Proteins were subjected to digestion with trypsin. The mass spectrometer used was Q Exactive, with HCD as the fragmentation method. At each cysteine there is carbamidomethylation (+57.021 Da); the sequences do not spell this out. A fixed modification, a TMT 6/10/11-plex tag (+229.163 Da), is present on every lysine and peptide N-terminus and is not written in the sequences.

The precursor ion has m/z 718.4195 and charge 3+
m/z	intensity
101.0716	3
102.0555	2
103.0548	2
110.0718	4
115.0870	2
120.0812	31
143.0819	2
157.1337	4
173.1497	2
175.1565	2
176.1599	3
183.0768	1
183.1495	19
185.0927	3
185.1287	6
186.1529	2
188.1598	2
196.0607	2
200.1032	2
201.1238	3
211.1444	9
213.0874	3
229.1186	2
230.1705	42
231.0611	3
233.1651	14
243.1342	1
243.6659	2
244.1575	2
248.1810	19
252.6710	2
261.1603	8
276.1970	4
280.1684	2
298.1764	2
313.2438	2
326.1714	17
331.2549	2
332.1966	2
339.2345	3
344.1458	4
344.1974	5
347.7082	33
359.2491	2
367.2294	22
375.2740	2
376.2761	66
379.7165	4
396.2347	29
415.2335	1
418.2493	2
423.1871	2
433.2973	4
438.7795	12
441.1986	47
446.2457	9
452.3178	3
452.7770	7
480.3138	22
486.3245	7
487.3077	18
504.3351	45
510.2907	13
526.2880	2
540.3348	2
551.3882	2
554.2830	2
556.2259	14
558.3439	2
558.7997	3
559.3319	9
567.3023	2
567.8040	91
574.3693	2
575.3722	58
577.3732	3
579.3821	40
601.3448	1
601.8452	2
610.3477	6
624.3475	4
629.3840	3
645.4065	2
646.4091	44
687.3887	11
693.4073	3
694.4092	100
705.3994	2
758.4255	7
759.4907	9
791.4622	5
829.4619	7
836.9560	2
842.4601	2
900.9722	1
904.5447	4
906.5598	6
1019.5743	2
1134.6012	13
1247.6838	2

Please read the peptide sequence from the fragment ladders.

At charge 3+, a precursor m/z of 718.4195 gives a neutral mass of 2152.237 Da.

y-ion series, C-terminus onward, starting at 19.018 (water plus a proton):
y1 376.2761: +357.2583 = K(+229.16)
y2 504.3351: +128.0590 = Q
y3 575.3722: +71.0371 = A
y4 646.4091: +71.0369 = A
y5 759.4907: +113.0816 = L/I
y6 906.5598: +147.0691 = F
From: last y ion; to: whole peptide (MH+); difference: 1246.68 = a gap (residues unknown)

b series, reading in from the N-terminus, initial value a proton (1.007):
b1 367.2294: +366.2221 = H with the terminal +229.16
b2 480.3138: +113.0844 = L/I
b3 579.3821: +99.0683 = V
b4 694.4092: +115.0271 = D
b5 791.4622: +97.0530 = P
b6 904.5447: +113.0825 = L/I
b7 1019.5743: +115.0296 = D
b8 1134.6012: +115.0269 = D
b9 1247.6838: +113.0826 = L/I

It matches HLVDPIDDIFLAAQK, which is 2152.230 Da by calculation. These steps cannot tell L from I.

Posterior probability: 0.99
What each peak is:
imm(Q)	101.0716
imm(H)	110.0718
internal AA-CO	115.0870
imm(F)	120.0812
internal AA	143.0819
internal LA-CO	157.1337
internal PI-CO	183.1495
internal DP-CO	185.0927
internal LA	185.1287
internal AQ	200.1032
internal ID-CO	201.1238
internal PI	211.1444
internal DP	213.0874
internal ID	229.1186
cleaved tag	230.1705
internal DD	231.0611
internal IF-CO	233.1651
y2-NH3 2+	244.1575
y2 2+	252.6710
internal IF	261.1603
internal DPI	326.1714
internal FLA	332.1966
a1	339.2345
internal IDD	344.1458
b4 2+	347.7082
y1-NH3	359.2491
b1	367.2294
y1	376.2761
b5 2+	396.2347
internal DPID	441.1986
a2	452.3178
b6 2+	452.7770
b2	480.3138
y2-H2O	486.3245
y2-NH3	487.3077
y2	504.3351
b7 2+	510.2907
a3	551.3882
internal PIDDI	554.2830
y3-NH3	558.3439
b8-H2O 2+	558.7997
y8-NH3 2+	559.3319
b8 2+	567.8040
y3	575.3722
b3	579.3821
b9 2+	624.3475
y4-NH3	629.3840
y4	646.4091
b4	694.4092
y5	759.4907
b5	791.4622
b6	904.5447
y6	906.5598
b7	1019.5743
b8	1134.6012
b9	1247.6838